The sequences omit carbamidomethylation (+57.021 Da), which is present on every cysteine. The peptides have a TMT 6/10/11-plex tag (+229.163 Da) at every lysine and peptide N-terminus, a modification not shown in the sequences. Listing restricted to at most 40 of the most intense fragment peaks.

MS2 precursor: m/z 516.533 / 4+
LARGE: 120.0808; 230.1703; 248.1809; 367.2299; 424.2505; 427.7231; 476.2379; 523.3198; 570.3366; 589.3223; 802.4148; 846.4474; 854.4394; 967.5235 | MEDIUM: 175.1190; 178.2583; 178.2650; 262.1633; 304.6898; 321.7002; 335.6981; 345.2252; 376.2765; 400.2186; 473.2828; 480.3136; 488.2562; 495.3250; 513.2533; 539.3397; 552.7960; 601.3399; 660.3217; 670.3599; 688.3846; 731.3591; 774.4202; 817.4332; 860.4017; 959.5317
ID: HLQMDIHIFEPQGIR (99%)
Mods: only the fixed ones
Chemical formula: C90[13C]4H148N25[15N]O24S
Matched intensity: 41%
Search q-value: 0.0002
Peak identities: immonium F = 120.0808; y1+ = 175.1190; whole tag = 230.1703; b3++ = 304.6898; y3+ = 345.2252; b1+ = 367.2299; b5++ = 427.7231; y4+ = 473.2828; b2+ = 480.3136; b7++ = 552.7960; y5+ = 570.3366; y7+ = 846.4474; b5+ = 854.4394; y8+ = 959.5317; b6+ = 967.5235

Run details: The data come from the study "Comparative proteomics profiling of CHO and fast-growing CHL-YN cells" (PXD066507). Source organism: Cricetulus griseus. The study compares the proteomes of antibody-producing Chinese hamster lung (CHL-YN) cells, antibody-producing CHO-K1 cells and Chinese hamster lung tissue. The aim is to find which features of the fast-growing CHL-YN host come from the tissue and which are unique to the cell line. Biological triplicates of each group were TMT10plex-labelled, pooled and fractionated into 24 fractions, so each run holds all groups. The sample: tmt channels: CHO-K1-IgG cells, CHL-YN-IgG cells, lung tissue (triplicates); fraction: 12. The peptides come from proteins digested with trypsin. The spectra come from Orbitrap Fusion Lumos, and fragmentation was by HCD.